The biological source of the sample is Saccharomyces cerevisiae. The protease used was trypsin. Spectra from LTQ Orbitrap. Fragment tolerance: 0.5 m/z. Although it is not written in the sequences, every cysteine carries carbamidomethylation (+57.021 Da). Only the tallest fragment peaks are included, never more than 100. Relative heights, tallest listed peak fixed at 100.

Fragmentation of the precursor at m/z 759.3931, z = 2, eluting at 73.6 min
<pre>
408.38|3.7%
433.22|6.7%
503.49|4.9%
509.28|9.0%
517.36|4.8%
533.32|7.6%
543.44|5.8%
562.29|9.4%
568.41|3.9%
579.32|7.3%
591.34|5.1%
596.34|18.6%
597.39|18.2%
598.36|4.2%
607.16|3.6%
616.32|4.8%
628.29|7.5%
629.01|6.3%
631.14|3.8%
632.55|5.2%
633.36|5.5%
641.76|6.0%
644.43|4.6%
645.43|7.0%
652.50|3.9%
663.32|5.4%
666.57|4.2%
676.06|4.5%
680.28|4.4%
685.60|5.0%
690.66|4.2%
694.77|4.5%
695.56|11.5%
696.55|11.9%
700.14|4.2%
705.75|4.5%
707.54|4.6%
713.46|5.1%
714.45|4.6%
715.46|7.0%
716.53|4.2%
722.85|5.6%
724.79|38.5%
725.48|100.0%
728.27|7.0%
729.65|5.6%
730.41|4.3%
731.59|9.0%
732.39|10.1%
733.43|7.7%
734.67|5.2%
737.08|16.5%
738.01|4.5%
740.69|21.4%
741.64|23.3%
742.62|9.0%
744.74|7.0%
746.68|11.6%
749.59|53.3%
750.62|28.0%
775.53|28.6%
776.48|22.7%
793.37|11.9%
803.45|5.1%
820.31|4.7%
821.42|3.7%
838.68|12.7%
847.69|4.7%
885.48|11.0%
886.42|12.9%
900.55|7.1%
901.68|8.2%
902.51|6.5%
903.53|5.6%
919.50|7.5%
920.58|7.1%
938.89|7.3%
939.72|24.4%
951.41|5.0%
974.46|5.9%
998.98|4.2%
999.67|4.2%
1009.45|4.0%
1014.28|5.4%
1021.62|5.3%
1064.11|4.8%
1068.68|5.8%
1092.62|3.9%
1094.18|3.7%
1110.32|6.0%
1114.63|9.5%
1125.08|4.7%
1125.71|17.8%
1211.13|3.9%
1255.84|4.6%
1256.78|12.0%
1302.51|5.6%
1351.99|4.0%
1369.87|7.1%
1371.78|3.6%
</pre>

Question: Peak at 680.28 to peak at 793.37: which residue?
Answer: They sit 113.09 apart, and that matches leucine or isoleucine (L/I) (residue mass 113.08).

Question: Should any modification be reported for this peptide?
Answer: Yes. What should be reported: a heavy SILAC label on K13.

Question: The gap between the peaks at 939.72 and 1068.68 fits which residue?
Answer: The interval measures 128.96 and matches glutamate (E), residue mass 129.04.

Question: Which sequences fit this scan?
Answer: FNMGETIPLTFNK[+6.0201]
Confidence: 0.99

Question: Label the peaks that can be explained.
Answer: 725.48 y6 | 775.53 b7-H2O | 939.72 y8 | 1125.71 y10 | 838.68 y7 | 1256.78 y11 | 793.37 b7 | 562.29 b5-NH3 | 579.32 b5 | 433.22 b4-NH3 | 1068.68 y9 | 663.32 b6-NH3 | 707.54 y6-H2O | 680.28 b6

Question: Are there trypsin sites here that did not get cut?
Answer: No missed sites.

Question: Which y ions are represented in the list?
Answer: y6, y7, y8, y9, y10 and y11.